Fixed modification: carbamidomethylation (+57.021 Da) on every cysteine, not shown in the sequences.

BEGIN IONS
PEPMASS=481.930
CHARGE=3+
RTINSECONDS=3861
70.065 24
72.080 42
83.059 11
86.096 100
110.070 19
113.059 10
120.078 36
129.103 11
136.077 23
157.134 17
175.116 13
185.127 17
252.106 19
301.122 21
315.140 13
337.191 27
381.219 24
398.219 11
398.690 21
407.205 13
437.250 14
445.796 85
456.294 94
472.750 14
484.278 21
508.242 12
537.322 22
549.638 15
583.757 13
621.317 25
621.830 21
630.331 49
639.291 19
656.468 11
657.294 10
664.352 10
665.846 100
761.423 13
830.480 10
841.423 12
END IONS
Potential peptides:
1. LAEYHNLFPALR: confident
PTMs: none | Monoisotopic mass: 1442.7670 Da | Explained intensity: 54% | Bonds covered: 7 of 11 | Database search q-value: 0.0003 | From protein: glutaminase (L484_007670, W9RH61) | Location: 55-66 | Neutral mass: 1442.768 Da
Identified fragments:
70.065: immonium P
86.096: immonium L/I
110.070: immonium H
120.078: immonium F
136.077: immonium Y
157.134: a2
175.116: y1
185.127: b2
456.294: y4
484.278: y8²⁺
621.317: y10-H2O²⁺
630.331: y10²⁺
665.846: y11²⁺
830.480: y7
841.423: b7

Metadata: The sample material stems from Morus alba. The sample: material: suspension culture cells; extract: total protein, phenol extraction, tryptic digest; treatment: control (unelicited); time: 72 h. The peptides come from proteins digested with trypsin. The spectra come from 6550 iFunnel Q-TOF LC/MS, and fragmentation was by CID.